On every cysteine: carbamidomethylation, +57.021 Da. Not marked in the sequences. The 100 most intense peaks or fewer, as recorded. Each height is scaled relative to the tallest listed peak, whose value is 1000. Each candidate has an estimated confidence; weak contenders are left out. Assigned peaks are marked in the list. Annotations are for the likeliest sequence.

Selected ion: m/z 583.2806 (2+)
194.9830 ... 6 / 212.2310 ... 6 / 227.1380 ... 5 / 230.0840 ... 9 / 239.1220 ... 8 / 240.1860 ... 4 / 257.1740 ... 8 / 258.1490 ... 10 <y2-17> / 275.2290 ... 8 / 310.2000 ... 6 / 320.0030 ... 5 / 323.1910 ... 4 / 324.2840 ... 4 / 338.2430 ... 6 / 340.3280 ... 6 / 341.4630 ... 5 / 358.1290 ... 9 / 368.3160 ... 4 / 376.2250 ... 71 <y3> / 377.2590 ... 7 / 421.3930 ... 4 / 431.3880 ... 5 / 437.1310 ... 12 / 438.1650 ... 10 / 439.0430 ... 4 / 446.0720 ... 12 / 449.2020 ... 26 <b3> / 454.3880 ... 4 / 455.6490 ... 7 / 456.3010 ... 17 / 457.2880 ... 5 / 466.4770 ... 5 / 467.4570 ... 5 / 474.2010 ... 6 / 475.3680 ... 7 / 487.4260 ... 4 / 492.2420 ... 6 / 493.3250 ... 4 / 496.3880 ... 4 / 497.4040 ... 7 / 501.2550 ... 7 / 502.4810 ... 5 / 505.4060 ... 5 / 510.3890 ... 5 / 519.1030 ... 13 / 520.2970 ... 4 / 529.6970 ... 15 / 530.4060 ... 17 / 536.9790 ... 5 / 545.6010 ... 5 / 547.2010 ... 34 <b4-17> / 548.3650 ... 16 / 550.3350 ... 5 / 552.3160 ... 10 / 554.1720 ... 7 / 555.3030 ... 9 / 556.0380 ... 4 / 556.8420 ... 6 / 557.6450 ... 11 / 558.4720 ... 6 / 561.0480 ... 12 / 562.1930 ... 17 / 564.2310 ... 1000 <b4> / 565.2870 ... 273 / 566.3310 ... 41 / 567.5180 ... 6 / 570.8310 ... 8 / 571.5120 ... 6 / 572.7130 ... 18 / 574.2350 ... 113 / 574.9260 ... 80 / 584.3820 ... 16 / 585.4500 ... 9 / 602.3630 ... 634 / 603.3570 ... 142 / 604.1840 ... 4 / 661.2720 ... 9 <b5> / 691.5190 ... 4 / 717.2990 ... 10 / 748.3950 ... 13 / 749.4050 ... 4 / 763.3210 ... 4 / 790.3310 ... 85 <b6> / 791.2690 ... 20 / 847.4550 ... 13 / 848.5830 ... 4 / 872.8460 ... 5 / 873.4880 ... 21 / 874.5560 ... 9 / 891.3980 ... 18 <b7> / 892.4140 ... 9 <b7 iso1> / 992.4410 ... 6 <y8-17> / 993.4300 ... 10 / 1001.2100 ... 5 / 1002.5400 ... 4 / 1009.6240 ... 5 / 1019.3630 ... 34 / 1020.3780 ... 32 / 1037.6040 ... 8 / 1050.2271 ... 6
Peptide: RYEDPETQK 98%
PTMs: none | Formula: C49H76N14O19 | Calculated mass: 1164.5411 Da | Mass error: +4.7 ppm | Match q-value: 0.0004 | From protein: Ribosome-associated molecular chaperone sks2 (sks2, Q10284) | Observed mass: 1164.547 Da

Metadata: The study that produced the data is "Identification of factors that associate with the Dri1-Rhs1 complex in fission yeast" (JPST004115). The sample originates from Schizosaccharomyces pombe. Conditions of this sample: treatment: mock pull-down. Proteolytic enzyme: trypsin. The measurements were made on LTQ Orbitrap.